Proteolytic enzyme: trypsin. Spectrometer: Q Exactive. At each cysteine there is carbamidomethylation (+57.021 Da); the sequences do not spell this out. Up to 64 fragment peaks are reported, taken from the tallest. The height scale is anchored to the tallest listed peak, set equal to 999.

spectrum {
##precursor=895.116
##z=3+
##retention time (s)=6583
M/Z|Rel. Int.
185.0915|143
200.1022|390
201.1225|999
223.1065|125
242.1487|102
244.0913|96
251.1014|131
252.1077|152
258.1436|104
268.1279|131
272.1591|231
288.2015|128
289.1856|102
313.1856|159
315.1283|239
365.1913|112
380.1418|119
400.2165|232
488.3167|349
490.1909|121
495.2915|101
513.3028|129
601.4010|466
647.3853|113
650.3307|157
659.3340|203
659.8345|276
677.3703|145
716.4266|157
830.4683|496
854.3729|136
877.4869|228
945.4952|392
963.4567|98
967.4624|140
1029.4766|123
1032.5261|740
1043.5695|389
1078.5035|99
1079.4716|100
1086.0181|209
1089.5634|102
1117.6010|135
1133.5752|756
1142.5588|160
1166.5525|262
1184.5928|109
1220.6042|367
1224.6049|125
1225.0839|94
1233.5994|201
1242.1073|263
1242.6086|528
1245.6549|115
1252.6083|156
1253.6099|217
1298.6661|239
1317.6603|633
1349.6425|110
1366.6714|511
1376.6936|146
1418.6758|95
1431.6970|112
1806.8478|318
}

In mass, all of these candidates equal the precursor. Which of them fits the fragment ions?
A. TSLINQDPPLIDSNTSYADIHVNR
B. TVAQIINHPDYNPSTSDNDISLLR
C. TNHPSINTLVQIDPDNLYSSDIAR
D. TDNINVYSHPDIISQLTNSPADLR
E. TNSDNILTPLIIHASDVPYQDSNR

Which one? B, TVAQIINHPDYNPSTSDNDISLLR.

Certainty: 0.99
Fragment matches: 185.0915: int. PS; 200.1022: int. AQ; 201.1225: b2+; 242.1487: int. QI; 252.1077: int. NH; 272.1591: b3+; 288.2015: y2+; 313.1856: int. AQI; 365.1913: int. INH; 400.2165: b4+; 488.3167: y4+; 490.1909: int. PDYN; 495.2915: b5-H2O+; 513.3028: b5+; 601.4010: y5+; 650.3307: y12-H2O++; 659.3340: y12++; 659.8345: y12++ isotope; 716.4266: y6+; 830.4683: y7+; 877.4869: b8+; 945.4952: y8+; 963.4567: y17-H2O++; 1029.4766: y18++; 1032.5261: y9+; 1086.0181: y19++; 1089.5634: b10+; 1133.5752: y10+; 1142.5588: y20++; 1220.6042: y11+; 1233.5994: y22-NH3++; 1242.1073: y22++; 1242.6086: y22++ isotope; 1317.6603: y12+; 1349.6425: b12-NH3+; 1366.6714: b12+; 1431.6970: y13+; 1806.8478: y16+